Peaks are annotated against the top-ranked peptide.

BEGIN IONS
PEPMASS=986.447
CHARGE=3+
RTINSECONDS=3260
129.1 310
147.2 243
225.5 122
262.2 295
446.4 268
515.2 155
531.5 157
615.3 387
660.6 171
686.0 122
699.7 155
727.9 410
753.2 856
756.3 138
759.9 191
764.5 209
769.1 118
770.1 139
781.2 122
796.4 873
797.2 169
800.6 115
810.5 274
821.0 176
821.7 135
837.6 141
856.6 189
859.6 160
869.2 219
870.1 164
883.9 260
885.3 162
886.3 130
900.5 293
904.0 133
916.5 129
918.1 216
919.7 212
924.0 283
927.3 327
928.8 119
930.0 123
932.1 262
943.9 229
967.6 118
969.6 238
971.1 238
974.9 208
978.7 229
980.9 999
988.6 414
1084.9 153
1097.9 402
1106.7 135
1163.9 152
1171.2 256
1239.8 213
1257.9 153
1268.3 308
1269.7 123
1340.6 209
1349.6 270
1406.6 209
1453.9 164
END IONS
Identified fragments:
| m/z | ion |
|---|---|
| 147.2 | y1 +K |
| 262.2 | y2 +D |
| 446.4 | y4 +LA |
| 919.7 | y8 |
| 1453.9 | y13 |
| 1097.9 | y20++ |
| 1171.2 | y21++ +F |
| 1239.8 | y22++ +H |
| 1268.3 | y23++ +G |
| 1349.6 | y24++ +Y |
| 900.5 | y24+++ |
| 924.0 | y25+++ +A |
| 764.5 | b7 |
| 1106.7 | b10 +GRE |
| 753.2 | b14++ |
| 927.3 | b18++ |
| 1084.9 | b20++ +WE |
| 129.1 | y1-H2O |
| 781.2 | y21+++ or b15++ |
| 980.9 | parent-H2O+++ |
Best match: TSAYGHFGREPDADGGFSWEKTDLADK
Probability: 0.99
Calculated mass: 2956.3264 Da
Bonds covered: 14 of 26
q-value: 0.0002
Protein: S-adenosylmethionine synthase (metK, A9W731)
Protein positions: 360-386
Taxon: Methylorubrum extorquens
Neutral mass: 2956.319 Da
Residues the ladder does not order: T1-S2, G8-E10, P11-D14, G15-S18, K21-D23, L24-A25

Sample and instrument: Taxon: Methylorubrum extorquens PA1. Peptides were generated by digestion with trypsin. The fragmentation method was HCD, and the measurements were made on Orbitrap Fusion. Fragment m/z values are accurate only to about 0.5.